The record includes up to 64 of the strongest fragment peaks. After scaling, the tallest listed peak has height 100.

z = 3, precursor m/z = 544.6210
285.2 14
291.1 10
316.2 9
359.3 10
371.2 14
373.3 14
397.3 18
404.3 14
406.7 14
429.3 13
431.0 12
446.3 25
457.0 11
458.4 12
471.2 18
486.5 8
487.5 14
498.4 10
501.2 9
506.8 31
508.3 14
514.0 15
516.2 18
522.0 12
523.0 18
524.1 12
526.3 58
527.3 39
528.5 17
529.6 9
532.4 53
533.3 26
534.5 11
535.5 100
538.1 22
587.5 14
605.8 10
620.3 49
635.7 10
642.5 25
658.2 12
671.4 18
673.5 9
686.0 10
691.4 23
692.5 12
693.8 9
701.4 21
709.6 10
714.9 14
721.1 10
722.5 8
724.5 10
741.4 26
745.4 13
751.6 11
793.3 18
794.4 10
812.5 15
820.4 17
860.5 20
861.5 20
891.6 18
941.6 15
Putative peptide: not identified
Precursor neutral mass: 1630.841 Da

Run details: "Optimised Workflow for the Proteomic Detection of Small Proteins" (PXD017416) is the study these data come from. Organism(s): Bacillus subtilis subsp. subtilis str. 168. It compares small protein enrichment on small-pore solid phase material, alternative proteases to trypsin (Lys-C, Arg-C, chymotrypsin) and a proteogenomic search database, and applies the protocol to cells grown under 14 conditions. Experimental condition: strain: 168 trp+; material: cells; extract: trypsin digest; method: LTQ Orbitrap Elite, CID. Enzyme used for proteolysis: trypsin. Fragmentation: CID. Expect fragment mass errors of up to 0.5 m/z.